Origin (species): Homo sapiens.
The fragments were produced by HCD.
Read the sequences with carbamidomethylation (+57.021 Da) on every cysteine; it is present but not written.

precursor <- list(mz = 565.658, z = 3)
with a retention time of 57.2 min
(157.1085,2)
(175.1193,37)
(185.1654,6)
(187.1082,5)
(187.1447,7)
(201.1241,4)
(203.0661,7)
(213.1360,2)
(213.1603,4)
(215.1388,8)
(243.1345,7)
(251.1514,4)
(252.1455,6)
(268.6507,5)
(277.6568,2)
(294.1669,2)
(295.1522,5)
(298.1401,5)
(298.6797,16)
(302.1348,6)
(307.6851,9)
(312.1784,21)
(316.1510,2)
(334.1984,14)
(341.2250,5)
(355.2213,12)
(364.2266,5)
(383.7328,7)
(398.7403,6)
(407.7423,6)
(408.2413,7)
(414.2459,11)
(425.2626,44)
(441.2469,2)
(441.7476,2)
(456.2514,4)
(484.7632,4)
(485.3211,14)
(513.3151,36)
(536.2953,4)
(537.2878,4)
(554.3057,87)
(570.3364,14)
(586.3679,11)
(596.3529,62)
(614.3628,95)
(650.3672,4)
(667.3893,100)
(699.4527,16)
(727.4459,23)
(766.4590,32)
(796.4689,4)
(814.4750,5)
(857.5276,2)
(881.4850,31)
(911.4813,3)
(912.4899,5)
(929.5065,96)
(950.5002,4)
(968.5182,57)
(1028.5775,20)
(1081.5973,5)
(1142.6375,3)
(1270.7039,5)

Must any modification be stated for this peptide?
No modifications to list.

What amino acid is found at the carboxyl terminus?
Arginine, R.

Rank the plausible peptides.
RIGSVTISDVLEIHR (99%)

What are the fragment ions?
mz,ion
157.11,y1-18
175.12,y1
185.17,VL-28 internal
187.11,SV internal
187.14,TI-28 internal
201.12,VT internal
203.07,SD internal
213.14,y3^2
213.16,VL internal
215.14,TI internal
243.13,LE internal
251.15,IH internal
268.65,y4-18^2
277.66,y4^2
294.17,y2-18
295.15,y2-17
298.14,ISD-18 internal
298.68,b6-18^2
302.13,SDV internal
307.69,b6^2
312.18,y2
316.15,ISD internal
334.20,y5^2
355.22,b7-18^2
364.23,b7^2
383.73,y6^2
398.74,b8-18^2
407.74,b8^2
414.25,b4
425.26,y3
441.25,y7^2
456.25,b9-18^2
484.76,y8^2
485.32,a5
513.32,b5
536.30,y4-18
554.31,y4
586.37,a6
596.35,b6-18
614.36,b6
650.37,y5-17
667.39,y5
699.45,a7
727.45,b7
766.46,y6
796.47,b8-18
814.48,b8
881.49,y7
929.51,b9
950.50,y8-18
968.52,y8
1028.58,b10
1081.60,y9
1270.70,b12

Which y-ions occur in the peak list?
y1, y2, y3, y4, y5, y6, y7, y8 and y9.

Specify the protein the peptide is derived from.
Protein adenylyltransferase FICD (FICD, Q9BVA6), residues 281 to 295.

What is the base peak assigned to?
m/z 667.3893, ion y5, the last 5 residues (LEIHR), charge 1+.